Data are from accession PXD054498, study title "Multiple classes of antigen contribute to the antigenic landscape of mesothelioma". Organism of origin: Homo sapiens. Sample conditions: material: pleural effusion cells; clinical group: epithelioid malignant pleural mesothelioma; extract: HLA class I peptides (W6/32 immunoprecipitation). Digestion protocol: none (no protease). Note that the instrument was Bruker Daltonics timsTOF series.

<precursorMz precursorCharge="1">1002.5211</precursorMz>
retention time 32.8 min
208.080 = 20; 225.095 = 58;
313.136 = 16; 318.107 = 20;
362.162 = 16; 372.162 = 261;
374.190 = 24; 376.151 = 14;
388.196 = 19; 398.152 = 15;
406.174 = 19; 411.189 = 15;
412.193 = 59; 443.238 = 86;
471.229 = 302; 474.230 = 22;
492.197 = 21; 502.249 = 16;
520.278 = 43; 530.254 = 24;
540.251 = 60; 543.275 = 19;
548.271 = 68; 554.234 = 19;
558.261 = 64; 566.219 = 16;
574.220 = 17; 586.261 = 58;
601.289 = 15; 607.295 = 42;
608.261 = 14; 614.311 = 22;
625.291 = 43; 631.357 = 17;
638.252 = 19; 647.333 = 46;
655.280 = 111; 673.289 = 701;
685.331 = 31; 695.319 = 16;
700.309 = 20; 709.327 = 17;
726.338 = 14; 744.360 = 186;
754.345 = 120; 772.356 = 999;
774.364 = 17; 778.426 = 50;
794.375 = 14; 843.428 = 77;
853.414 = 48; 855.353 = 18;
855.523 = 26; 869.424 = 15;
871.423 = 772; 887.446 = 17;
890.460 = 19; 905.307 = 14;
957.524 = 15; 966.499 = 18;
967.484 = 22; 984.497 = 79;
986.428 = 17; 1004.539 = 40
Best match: SHFVSDVVI
Conf.: 0.99
PTMs: none
Error: -4.4 ppm
Share of listed intensity explained: 78%
Bond coverage: 7 of 8
Protein: Small ribosomal subunit protein RACK1 (RACK1, P63244)
Position in protein: 63-71
Measured neutral mass: 1001.514 Da
Peak annotations: 631.36 (y6), 778.43 (y7 +F), 225.10 (b2 +SH), 372.16 (b3 +F), 471.23 (b4 +V), 558.26 (b5 +S), 673.29 (b6 +D), 772.36 (b7 +V), 871.42 (b8 +V), 540.25 (b5-H2O), 655.28 (b6-H2O), 754.35 (b7-H2O), 853.41 (b8-H2O), 443.24 (a4), 744.36 (a7), 843.43 (a8), 984.50 (p-H2O)